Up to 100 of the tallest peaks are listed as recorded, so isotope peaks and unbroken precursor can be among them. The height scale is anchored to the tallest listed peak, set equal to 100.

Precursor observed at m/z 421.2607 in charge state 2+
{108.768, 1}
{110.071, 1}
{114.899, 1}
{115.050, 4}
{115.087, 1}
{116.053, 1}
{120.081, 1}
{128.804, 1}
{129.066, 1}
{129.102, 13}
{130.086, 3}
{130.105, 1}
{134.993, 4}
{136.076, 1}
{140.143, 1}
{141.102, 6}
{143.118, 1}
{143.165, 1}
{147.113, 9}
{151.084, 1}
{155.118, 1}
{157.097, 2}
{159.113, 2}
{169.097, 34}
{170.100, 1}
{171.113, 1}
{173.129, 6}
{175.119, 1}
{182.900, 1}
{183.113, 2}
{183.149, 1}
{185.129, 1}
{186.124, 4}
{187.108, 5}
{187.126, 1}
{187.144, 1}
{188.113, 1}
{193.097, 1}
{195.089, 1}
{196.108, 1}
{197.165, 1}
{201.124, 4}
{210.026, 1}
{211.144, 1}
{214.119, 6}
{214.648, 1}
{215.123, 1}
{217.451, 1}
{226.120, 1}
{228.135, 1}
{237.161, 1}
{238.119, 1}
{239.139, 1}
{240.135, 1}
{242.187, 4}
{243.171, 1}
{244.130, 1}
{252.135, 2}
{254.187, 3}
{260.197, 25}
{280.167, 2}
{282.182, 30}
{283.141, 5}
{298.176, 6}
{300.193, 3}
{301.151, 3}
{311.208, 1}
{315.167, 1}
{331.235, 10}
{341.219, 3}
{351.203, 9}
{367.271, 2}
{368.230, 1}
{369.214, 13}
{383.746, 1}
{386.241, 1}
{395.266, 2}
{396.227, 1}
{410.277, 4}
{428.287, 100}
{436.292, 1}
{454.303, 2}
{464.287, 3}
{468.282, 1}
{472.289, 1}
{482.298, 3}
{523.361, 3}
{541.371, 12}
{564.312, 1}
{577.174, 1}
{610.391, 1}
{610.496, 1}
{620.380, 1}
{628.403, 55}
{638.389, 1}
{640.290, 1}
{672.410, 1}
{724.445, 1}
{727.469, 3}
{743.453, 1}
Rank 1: GGVSLPALK (confidence 0.99)
Modified residues: none; Monoisotopic mass: 840.5069 Da; Mass error: -0.1 ppm; Cleavages seen: 7 of 8; Observed mass: 840.507 Da
Assigned peaks: y4 (428.287); y6 (628.403); internal PA (169.097); internal LPA (282.182); y2 (260.197); internal SLPA (369.214); y1-H2O (129.102); y5 (541.371); y3 (331.235); y1 (147.113); internal SL-CO (173.129); internal SLP (298.176); b3 (214.119); internal PA-CO (141.102); internal VS (187.108); b4-H2O (283.141); b2 (115.050); y4-H2O (410.277); y2-H2O (242.187); a3 (186.124); internal SL (201.124); internal VSL (300.193); b4 (301.151); y1-NH3 (130.086); y7 (727.469); internal VS-CO (159.113); internal GV (157.097); internal LPAL (395.266); internal SL-H2O (183.113); internal SLP-H2O (280.167); internal LP-CO (183.149); internal GVS (244.130); internal PA isotope (170.100); internal LP (211.144); y6-H2O (610.391); y4^2 (214.648); internal GVS-H2O (226.120); b5-H2O (396.227); y8-H2O^2 (383.746); b7-H2O (564.312); a3 isotope (187.126); y2-NH3 (243.171); internal AL (185.129); b3-H2O (196.108); internal VS isotope (188.113); b3 isotope (215.123); y1-H2O isotope (130.105); b2 isotope (116.053)

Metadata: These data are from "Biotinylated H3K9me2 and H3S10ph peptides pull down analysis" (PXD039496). Source species: Mus musculus. Conditions of this sample: strain: EGFP-SSC cell line; material: spermatogonial stem cell lysate; treatment: H3S10ph peptide bait; time: 48 h differentiation co-culture; extract: biotin-streptavidin peptide pull-down, on-bead digest. Protease: trypsin. MS instrument: Orbitrap Fusion Lumos. The peak lists were processed by MaxQuant, which moves fragments of known charge to their 1+ m/z.